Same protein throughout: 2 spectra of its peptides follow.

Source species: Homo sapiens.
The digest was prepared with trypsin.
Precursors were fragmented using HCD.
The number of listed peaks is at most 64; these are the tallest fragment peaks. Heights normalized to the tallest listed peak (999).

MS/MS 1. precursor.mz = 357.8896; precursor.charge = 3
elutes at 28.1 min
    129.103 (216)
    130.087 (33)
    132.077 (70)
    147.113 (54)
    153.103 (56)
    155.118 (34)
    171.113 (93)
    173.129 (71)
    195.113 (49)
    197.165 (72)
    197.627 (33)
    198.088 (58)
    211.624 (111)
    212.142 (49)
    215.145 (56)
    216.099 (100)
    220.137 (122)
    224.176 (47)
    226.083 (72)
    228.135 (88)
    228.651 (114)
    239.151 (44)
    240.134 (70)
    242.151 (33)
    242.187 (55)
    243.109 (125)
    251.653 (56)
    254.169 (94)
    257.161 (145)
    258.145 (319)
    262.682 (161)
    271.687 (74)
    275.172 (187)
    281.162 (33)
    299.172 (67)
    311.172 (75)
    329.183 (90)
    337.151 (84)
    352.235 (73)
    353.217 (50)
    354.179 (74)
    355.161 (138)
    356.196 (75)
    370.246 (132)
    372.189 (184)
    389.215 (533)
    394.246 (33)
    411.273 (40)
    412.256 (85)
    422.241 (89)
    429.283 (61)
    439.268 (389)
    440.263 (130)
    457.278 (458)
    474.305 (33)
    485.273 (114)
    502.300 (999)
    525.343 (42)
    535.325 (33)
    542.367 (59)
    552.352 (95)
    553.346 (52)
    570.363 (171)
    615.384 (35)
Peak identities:
- y1-H2O, 129.103
- y1-NH3, 130.087
- y1, 147.113
- y3^2, 195.113
- QS-H2O internal, 198.088
- QS internal, 216.099
- b4-H2O^2, 220.137
- b2-H2O, 224.176
- LN internal, 228.135
- IQ internal, 242.151
- b2, 242.187
- NQ internal, 243.109
- y4^2, 251.653
- y2-H2O, 257.161
- y2-NH3, 258.145
- y2, 275.172
- IQS-H2O internal, 311.172
- IQS internal, 329.183
- b3-H2O, 352.235
- b3-NH3, 353.217
- LNQ internal, 356.196
- b3, 370.246
- y3-NH3, 372.189
- y3, 389.215
- a4, 429.283
- b4-H2O, 439.268
- b4, 457.278
- y4-NH3, 485.273
- y4, 502.300
- a5, 542.367
- b5-H2O, 552.352
- b5, 570.363
- y5, 615.384
Best match: KIQSILNQK
Chance of being right: 99%
Also possible: none close

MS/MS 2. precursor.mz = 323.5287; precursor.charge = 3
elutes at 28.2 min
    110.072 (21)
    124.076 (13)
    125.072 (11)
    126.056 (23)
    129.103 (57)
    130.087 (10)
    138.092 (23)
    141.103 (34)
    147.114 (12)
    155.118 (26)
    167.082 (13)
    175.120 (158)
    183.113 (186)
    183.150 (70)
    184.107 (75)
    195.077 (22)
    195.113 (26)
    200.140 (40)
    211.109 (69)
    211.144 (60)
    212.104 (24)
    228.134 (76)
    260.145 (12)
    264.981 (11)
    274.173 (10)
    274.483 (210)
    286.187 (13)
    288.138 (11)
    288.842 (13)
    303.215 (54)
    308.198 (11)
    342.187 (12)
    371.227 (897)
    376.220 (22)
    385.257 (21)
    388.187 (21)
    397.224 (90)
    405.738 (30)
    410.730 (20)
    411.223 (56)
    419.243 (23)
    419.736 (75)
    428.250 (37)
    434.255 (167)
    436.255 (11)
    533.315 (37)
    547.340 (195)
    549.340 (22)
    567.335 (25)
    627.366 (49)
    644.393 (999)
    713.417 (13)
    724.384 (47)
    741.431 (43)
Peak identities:
- y1, 175.120
- PL-CO internal, 183.150
- NP-CO internal, 184.107
- PP internal, 195.113
- a2, 200.140
- b2-NH3, 211.109
- PL internal, 211.144
- NP internal, 212.104
- b2, 228.134
- MK internal, 260.145
- y4^2, 274.173
- y2-NH3, 286.187
- y2, 303.215
- PPL internal, 308.198
- PLM internal, 342.187
- y6^2, 371.227
- y7-NH3^2, 419.736
- y7^2, 428.250
- y3, 434.255
- y4, 547.340
- PPLMK internal, 567.335
- y5-NH3, 627.366
- y5, 644.393
Best match: INPPLMKR
Chance of being right: 99%
Also possible: none close

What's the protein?
Transmembrane protease serine 11A (TMPRSS11A, Q6ZMR5).

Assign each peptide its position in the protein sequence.
KIQSILNQK (135-143), INPPLMKR (246-253).

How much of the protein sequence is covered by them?
They cover 4% of the protein, 17 of its 418 residues.